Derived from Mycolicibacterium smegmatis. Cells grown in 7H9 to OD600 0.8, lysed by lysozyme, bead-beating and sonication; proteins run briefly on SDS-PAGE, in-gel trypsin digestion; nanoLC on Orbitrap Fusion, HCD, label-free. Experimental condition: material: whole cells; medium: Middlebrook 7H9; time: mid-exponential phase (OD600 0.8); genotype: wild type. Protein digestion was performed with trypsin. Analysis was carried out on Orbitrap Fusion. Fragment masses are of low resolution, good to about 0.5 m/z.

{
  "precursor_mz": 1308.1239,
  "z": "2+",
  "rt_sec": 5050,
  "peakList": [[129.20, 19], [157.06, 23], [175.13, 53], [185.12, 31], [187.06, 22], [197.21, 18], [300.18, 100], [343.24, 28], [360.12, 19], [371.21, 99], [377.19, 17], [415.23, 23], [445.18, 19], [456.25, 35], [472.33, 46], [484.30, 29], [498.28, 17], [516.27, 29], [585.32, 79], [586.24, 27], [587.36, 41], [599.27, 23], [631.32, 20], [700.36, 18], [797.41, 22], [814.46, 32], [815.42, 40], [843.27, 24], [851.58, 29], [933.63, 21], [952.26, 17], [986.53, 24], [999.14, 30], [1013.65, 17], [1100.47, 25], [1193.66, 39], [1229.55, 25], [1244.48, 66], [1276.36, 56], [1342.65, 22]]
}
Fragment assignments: 175.13 y1+, 377.19 y3+, 585.32 y5+, 814.46 y8+, 986.53 y10+, 1100.47 y11+, 1229.55 y12+, 1342.65 y13+, 851.58 y16++, 185.12 b2+, 300.18 b3+, 371.21 b4+, 484.30 b5+, 599.27 b6+, 815.42 b8+, 360.12 y3-NH3+, 343.24 a4+, 157.06 a2+ or y1-H2O+, 700.36 y6+ or b7+, 797.41 b8-H2O+ or y8-NH3+, 586.24 y5+ iso1
Candidates:
1) ALDALDTDVPVYLENTAGGDHAMAR, probability 99%
Precursor error: -0.0 ppm; Intensity explained: 58%; Cleavages seen: 15 of 24; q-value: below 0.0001; Source protein: Endonuclease IV (MSMEG_1383, A0QS81); Residues: 115-139; Precursor neutral mass: 2614.233 Da; Order not shown by the fragments: A1-L2, T7-D8, P10-Y12, T16-A17, G18-D20, H21-A22, M23-A24